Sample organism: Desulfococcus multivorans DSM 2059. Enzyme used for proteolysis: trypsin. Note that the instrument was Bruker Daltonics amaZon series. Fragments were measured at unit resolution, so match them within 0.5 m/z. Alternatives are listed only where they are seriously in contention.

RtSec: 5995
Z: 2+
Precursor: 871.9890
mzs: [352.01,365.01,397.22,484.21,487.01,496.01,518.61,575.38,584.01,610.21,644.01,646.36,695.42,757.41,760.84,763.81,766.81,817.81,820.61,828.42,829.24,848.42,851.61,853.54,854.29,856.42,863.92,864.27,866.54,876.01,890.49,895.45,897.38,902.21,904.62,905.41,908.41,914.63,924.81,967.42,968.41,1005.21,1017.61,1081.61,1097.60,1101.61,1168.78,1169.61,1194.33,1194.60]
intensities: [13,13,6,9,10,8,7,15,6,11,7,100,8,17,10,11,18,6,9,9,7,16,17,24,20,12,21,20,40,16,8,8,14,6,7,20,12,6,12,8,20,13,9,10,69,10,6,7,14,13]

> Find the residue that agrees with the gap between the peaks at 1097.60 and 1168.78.
The gap amounts to 71.18; the matching residue is alanine (A) at residue mass 71.04.

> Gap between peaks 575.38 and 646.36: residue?
Measured gap 70.98 versus residue mass 71.04: a match to alanine (A).

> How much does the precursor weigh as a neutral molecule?
M = (m/z − 1.00728) × 2 = 1741.963 Da.

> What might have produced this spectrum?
{"VIVAINKDEDAPIFAK": "99%"}

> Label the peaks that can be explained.
mz,ion
646.36,y6
1097.60,b10
853.54,b8
575.38,y5
890.49,y8
1168.78,b11

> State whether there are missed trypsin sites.
Uncut after K7; total 1.